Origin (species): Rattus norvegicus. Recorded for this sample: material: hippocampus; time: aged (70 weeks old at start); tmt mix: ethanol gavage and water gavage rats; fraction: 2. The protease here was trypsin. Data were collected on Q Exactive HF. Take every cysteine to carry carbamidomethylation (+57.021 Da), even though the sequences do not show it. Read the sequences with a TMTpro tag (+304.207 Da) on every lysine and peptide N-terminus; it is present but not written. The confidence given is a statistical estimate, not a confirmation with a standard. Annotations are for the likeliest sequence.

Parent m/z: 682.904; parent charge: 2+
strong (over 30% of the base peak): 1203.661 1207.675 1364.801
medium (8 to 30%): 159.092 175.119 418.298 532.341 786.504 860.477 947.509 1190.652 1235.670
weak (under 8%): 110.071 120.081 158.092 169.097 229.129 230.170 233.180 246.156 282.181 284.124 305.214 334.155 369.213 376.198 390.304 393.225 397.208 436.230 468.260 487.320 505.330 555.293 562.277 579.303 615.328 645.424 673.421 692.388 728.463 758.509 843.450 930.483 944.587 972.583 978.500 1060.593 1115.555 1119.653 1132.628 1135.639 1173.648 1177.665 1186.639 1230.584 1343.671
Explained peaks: y1 +R 175.119, y2 +A 246.156, y3 +F 393.225, y4 +W 579.303, y5 +L 692.388, y7 +PA 860.477, y8 +S 947.509, b1 +L 418.298, b2 +S 505.330, b4 +PA 673.421, b5 +L 786.504, b6 +W 972.583, b7 +F 1119.653, y1-17 158.092, y2-17 229.129, y3-17 376.198, y4-17 562.277, y7-17 843.450, y8-17 930.483, b2-18 487.320, a1 390.304, a4 645.424, a5 758.509, a6 944.587, precursor 1364.801, PAL internal 282.181, SPAL internal 369.213, PALW internal 468.260, PALWF internal 615.328, imm. F 120.081, imm. W 159.092, cleaved tag 305.214
Shortlist:
#1 LSPALWFAR - firm, 99%
Theoretical neutral mass: 1363.7937 Da
Explained intensity: 40%
Protein's organism: Rattus norvegicus
Precursor neutral mass: 1363.793 Da